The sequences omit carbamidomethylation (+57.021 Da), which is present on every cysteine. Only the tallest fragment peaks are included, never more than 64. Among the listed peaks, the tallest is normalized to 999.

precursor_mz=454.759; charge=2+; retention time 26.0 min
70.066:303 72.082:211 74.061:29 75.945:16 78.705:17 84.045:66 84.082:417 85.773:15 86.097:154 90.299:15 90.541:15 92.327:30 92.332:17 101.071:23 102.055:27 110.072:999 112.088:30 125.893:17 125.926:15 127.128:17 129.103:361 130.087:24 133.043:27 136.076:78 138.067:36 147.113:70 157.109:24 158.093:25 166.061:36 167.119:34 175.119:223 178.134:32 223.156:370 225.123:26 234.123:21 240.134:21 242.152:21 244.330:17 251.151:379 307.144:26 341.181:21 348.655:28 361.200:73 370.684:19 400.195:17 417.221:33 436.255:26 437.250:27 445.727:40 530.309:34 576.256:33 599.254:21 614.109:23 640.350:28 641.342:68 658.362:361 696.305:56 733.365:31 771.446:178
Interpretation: HLQINQR
Confidence: 99%
Modifications: none
Monoisotopic mass: 907.4988 Da
Explained intensity: 57%
Bonds covered: 5 of 6
Precursor neutral mass: 907.503 Da
Stretches of unproven order: N5-Q6
Marked peaks:
70.066 303 ?
72.082 211 ?
74.061 29 ?
75.945 16 ?
78.705 17 ?
84.045 66 imm. Q-17
84.082 417 ?
85.773 15 ?
86.097 154 imm. L/I
90.299 15 ?
90.541 15 ?
92.327 30 ?
92.332 17 ?
101.071 23 imm. Q
102.055 27 ?
110.072 999 imm. H
112.088 30 imm. R-17
125.893 17 ?
125.926 15 ?
127.128 17 ?
129.103 361 ?
130.087 24 ?
133.043 27 ?
136.076 78 ?
138.067 36 ?
147.113 70 ?
157.109 24 y_1-18
158.093 25 y_1-17
166.061 36 ?
167.119 34 ?
175.119 223 y_1
178.134 32 ?
223.156 370 a_2
225.123 26 ?
234.123 21 ?
240.134 21 ?
242.152 21 int LQ
244.330 17 ?
251.151 379 b_2
307.144 26 ?
341.181 21 ?
348.655 28 ?
361.200 73 b_3-18
370.684 19 ?
400.195 17 y_3-17
417.221 33 y_3
436.255 26 ?
437.250 27 ?
445.727 40 ?
530.309 34 y_4
576.256 33 ?
599.254 21 ?
614.109 23 ?
640.350 28 ?
641.342 68 y_5-17
658.362 361 y_5
696.305 56 ?
733.365 31 ?
771.446 178 y_6

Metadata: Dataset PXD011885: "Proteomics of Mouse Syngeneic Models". Species: Mus musculus. The sample: strain: EL4; tumor type: T cell lymphoma; extract: membrane-enriched fraction. The proteins had been digested by trypsin. Precursors were fragmented using HCD; instrument: Q Exactive.